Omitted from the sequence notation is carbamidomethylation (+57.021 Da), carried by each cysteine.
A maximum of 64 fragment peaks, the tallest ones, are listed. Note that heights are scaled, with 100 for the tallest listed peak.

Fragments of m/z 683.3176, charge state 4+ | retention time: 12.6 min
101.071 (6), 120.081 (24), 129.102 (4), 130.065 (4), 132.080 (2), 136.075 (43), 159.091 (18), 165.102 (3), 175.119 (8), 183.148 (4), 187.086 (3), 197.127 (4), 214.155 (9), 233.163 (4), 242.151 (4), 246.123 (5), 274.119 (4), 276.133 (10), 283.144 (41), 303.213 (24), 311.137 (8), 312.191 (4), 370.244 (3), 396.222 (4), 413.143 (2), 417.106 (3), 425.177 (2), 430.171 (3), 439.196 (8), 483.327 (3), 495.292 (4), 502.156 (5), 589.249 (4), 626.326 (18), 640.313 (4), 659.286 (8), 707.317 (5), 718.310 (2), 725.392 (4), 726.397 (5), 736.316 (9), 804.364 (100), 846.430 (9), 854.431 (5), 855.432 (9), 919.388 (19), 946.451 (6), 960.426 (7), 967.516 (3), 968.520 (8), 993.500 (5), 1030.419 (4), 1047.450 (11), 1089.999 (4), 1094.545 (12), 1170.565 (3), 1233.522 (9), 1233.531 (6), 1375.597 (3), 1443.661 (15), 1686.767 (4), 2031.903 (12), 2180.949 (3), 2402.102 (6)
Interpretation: YFQIFSEEKDPLWQDPCEDKR
Estimated probability: 99%
Mods: only the fixed ones
Monoisotopic mass: 2729.2432 Da
Share of listed intensity explained: 66%
Backbone bonds with an ion: 13 of 20
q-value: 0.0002
Observed mass: 2729.241 Da
Order not fixed by the main ion series: Y1-F2, S6-E8, K9-D10, P11-L12, C17-D19
Fragment ions: imm Q = 101.071; imm F = 120.081; imm Y = 136.075; imm W = 159.091; y(1)+ = 175.119; internal QI-CO = 214.155; internal QI = 242.151; internal FQ = 276.133; a(2)+ = 283.144; y(2)+ = 303.213; b(2)+ = 311.137; internal WQD = 430.171; b(3)+ = 439.196; internal DPCE = 502.156; y(5)+ = 707.317; y(6)+ = 804.364; y(7)+ = 919.388; y(8)-NH3+ = 1030.419; y(8)+ = 1047.450; y(17)++ = 1089.999; y(9)+ = 1233.531; y(11)+ = 1443.661; y(13)+ = 1686.767; y(16)+ = 2031.903; y(19)-H2O+ = 2402.102

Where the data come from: Cell line proteomes, deep-scale with peptide fractionation; LC-MS/MS on an Orbitrap Fusion Lumos; reanalysed with MaxQuant. The sample was digested using trypsin. Measurements were performed with Orbitrap Fusion Lumos as the instrument.